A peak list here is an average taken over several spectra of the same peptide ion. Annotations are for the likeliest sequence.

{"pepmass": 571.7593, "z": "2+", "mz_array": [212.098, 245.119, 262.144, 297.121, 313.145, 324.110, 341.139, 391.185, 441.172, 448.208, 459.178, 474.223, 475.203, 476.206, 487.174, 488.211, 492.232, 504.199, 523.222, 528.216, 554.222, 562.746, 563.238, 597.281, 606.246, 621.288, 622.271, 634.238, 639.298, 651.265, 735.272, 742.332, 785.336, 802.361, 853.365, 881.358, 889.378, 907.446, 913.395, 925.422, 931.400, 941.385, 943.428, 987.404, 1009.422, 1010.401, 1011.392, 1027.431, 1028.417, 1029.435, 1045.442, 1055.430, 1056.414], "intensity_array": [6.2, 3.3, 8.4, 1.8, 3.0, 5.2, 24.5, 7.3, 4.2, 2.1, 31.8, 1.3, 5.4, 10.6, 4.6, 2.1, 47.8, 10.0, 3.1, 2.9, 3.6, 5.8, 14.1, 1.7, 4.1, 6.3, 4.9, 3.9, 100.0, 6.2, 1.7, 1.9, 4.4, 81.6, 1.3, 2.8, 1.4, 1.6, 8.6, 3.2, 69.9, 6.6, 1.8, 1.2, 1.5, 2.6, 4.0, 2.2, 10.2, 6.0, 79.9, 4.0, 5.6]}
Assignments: y2 = 262.144, y3 = 391.185, y4 = 492.232, y5 = 639.298, y6 = 802.361, y7 = 931.400, y8 = 1045.442, y8++ = 523.222, b2 = 212.098, b3 = 341.139, b4 = 504.199, b5 = 651.265, b7 = 881.358, y2-NH3 = 245.119, y4-H2O = 474.223, y4-NH3 = 475.203, y5-H2O = 621.288, y5-NH3 = 622.271, y6-NH3 = 785.336, y7-H2O = 913.395, y8-H2O = 1027.431, y8-NH3 = 1028.417, b3-NH3 = 324.110, b4-NH3 = 487.174, b5-NH3 = 634.238, a3 = 313.145, a4 = 476.206, a7 = 853.365, precursor-H2O++ = 562.746, precursor-NH3++ = 563.238, internal NEYF = 554.222, y8-NH3 M+1 = 1029.435
Assignment: PNEYFTESR [0.99]
Mods: none | Chemical formula: C50H71N13O18 | Calculated monoisotopic mass: 1141.5040 Da | Share of listed intensity explained: 86% | Protein: Cytochrome b559 subunit alpha (psbE, P69388) | Organism: Zea mays | Residues the ladder does not order: S8-R9

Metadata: Origin (species): Zea mays. Fragmentation: CID.